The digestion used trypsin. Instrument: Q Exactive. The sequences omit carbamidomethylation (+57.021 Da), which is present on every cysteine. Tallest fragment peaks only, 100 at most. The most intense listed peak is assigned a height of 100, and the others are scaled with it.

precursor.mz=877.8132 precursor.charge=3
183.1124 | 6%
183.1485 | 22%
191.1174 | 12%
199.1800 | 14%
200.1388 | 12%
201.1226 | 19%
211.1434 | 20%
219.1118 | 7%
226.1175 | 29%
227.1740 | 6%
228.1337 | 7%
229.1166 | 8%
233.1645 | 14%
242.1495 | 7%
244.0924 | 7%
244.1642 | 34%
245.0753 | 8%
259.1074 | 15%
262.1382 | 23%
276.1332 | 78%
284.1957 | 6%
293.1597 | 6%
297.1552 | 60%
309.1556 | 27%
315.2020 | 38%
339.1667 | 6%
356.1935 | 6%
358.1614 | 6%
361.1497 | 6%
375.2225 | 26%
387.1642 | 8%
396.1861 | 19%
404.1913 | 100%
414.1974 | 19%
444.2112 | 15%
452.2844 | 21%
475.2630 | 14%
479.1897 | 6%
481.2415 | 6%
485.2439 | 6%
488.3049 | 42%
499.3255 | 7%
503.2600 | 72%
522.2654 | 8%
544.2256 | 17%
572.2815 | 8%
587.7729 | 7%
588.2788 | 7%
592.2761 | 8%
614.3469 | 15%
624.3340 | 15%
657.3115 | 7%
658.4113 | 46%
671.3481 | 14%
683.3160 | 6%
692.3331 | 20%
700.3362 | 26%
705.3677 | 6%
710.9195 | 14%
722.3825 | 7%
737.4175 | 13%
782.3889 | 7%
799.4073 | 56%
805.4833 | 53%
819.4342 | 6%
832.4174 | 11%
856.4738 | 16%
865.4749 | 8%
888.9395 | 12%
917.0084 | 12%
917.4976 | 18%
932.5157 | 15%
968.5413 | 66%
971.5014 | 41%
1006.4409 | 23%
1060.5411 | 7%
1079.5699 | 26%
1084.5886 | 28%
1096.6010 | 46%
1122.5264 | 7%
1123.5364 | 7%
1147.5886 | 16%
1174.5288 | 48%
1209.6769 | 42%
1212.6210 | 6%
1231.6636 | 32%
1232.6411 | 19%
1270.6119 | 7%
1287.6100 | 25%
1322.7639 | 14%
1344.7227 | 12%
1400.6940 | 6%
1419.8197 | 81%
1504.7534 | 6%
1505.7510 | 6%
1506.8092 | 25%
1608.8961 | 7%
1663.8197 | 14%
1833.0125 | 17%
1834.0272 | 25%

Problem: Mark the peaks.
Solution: y2 (262.1382), y3 (375.2225), y4 (488.3049), y6 (658.4113), y7 (805.4833), y8 (968.5413), y9 (1096.6010), y10 (1209.6769), y11 (1322.7639), y12 (1419.8197), y17 (1833.0125), y17++ (917.0084), b2 (276.1332), b3 (404.1913), b4 (503.2600), b6 (671.3481), b7 (799.4073), y9-NH3 (1079.5699), b2-NH3 (259.1074), b3-NH3 (387.1642), b4-H2O (485.2439), a4 (475.2630), int PL-CO (183.1485), int LL-CO (199.1800), int QV-CO (200.1388), int LD-CO (201.1226), int PL (211.1434), int QP (226.1175), int LL (227.1740), int QV (228.1337), int LD (229.1166), int LQ (242.1495), int GIL (284.1957), int PAQ (297.1552), int QQV (356.1935), int PGATS (414.1974), int PLLQ (452.2844), int YFGI (481.2415), int PAQPGA (522.2654), y17 M+1 (1834.0272)

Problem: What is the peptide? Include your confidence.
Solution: FQQVPAQPGATSPLLQYFGILLDK
Conf.: 99%
Apparently also in the isolation window: AFEEAEKNSPAIIFIDELDAIAPK [z=3] - b2 (219.1118), y2 (244.1642), y3 (315.2020), y5 (499.3255), y6 (614.3469), y8 (856.4738), y9 (971.5014), b9 (1006.4409), y10 (1084.5886), b11 (1174.5288), b12 (1287.6100), b13 (1400.6940)